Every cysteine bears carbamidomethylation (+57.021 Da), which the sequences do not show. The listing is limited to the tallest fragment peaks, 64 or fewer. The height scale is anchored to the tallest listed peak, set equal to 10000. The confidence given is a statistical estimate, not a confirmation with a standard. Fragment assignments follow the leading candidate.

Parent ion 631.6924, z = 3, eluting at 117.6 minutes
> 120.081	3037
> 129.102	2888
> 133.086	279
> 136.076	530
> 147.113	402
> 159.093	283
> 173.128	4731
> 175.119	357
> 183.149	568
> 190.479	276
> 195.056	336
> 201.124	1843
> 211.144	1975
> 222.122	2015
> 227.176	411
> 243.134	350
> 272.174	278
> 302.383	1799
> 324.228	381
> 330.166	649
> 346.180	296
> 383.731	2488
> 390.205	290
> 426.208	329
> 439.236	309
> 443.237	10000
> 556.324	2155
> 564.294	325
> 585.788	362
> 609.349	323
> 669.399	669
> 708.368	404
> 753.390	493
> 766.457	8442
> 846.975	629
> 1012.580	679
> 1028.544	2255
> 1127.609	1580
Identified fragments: [(175.12, "y1 +R"), (346.18, "y3 +GN"), (443.24, "y4 +P"), (222.12, "y4^2"), (556.32, "y5 +L"), (669.40, "y6 +L"), (766.46, "y7 +P"), (383.73, "y7^2"), (1012.58, "y9 +FV"), (846.98, "y14^2"), (201.12, "b2 +SI"), (330.17, "b3 +E"), (753.39, "b6 +LFY"), (1028.54, "b8 +KF"), (1127.61, "b9 +V"), (426.21, "y4-17"), (173.13, "a2"), (183.15, "internal-PL-28"), (211.14, "internal-PL"), (227.18, "internal-LL"), (243.13, "internal-IE"), (324.23, "internal-PLL"), (390.21, "internal-ELF"), (439.24, "internal-FYK"), (120.08, "imm(F)"), (136.08, "imm(Y)")]
Candidates: {"SIELFYKFVPLLPGNR": "99%"}
Modified residues: none; Monoisotopic mass: 1892.0560 Da; Species: Homo sapiens; Observed mass: 1892.055 Da

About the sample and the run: Sampled organism(s): Homo sapiens. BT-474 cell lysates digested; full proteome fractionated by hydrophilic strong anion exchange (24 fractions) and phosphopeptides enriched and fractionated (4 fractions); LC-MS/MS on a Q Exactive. Recorded for this sample: material: cultured breast cancer cells. The digestion used trypsin. How were the ions fragmented? By HCD.